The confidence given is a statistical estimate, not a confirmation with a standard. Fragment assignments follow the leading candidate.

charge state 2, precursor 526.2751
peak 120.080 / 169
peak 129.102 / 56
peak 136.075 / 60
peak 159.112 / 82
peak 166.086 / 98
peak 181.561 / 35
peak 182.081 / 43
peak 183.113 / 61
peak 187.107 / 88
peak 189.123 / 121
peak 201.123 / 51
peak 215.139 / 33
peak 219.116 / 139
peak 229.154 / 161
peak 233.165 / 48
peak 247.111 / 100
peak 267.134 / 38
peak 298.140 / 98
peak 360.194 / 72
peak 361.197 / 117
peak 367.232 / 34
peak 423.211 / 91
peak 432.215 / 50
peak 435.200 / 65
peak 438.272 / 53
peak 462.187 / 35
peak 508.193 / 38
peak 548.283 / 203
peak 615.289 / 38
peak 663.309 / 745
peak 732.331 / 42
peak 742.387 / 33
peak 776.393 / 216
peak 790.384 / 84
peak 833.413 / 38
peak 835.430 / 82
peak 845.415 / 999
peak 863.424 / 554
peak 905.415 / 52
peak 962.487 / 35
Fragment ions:
845.42: b7-H2O
663.31: b5
863.42: b7
776.39: b6
548.28: b4
189.12: y2
423.21: b7-H2O^2+
187.11: internal SV
159.11: internal SV-CO
835.43: a7
435.20: b3
183.11: internal IS-H2O
136.08: imm Y
201.12: internal IS
432.22: b7^2+
962.49: b8
What it could be:
* RDYIDISVA, probability 0.99
Modifications: none
Calculated mass: 1050.5346 Da
Precursor error: +1.0 ppm
Intensity explained: 68%
Bond coverage: 6 of 8
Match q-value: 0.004
Protein's organism: Homo sapiens
Measured neutral mass: 1050.536 Da
Peptide ends: one end was not made by the enzyme
Order not fixed by the main ion series: R1-Y3

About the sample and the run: Sample organism: Homo sapiens. Peptides were generated by digestion with chymotrypsin. Peptides were fragmented with HCD and the spectra were recorded on Orbitrap Eclipse.